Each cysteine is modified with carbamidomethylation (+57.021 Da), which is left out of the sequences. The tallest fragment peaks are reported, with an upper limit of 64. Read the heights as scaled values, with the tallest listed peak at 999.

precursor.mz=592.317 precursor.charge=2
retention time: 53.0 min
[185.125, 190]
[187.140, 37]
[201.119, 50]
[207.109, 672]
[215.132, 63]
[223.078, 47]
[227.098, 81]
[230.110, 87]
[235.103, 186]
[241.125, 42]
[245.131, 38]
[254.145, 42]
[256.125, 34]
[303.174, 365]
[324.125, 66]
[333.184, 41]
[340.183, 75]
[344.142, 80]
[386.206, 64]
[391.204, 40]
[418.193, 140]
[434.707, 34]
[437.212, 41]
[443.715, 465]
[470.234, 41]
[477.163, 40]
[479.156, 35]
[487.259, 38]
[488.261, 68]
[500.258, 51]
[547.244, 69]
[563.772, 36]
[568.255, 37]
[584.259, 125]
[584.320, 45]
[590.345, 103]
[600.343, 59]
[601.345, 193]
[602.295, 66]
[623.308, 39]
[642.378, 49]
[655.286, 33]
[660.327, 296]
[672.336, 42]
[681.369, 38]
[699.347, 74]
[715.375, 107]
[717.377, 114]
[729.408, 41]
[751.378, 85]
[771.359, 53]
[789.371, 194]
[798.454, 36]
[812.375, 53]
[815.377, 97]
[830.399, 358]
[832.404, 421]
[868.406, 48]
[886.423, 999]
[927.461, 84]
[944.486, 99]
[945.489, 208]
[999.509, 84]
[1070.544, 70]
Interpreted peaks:
- y2, 303.174
- y4, 547.244
- y5, 660.327
- y6, 789.371
- y7, 886.423
- y7^2, 443.715
- y8, 999.509
- y8^2, 500.258
- y9, 1070.544
- y6-H2O, 771.359
- y7-H2O, 868.406
- y7-H2O^2, 434.707
- int(LPE), 340.183
Sequences that fit: {"IALPELEDQR": "high"}
Chemical formula: C51H86N14O18
Monoisotopic mass: 1182.6245 Da
Intensity explained: 36%
Cleavages seen: 7 of 9
Measured neutral mass: 1182.619 Da
Termini: one end was not made by the enzyme
Residues the ladder does not order: E7-D8, Q9-R10

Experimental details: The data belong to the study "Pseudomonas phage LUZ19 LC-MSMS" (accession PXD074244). Species: Pseudomonas phage LUZ19. Digestion was done with trypsin. The instrument used was impact II.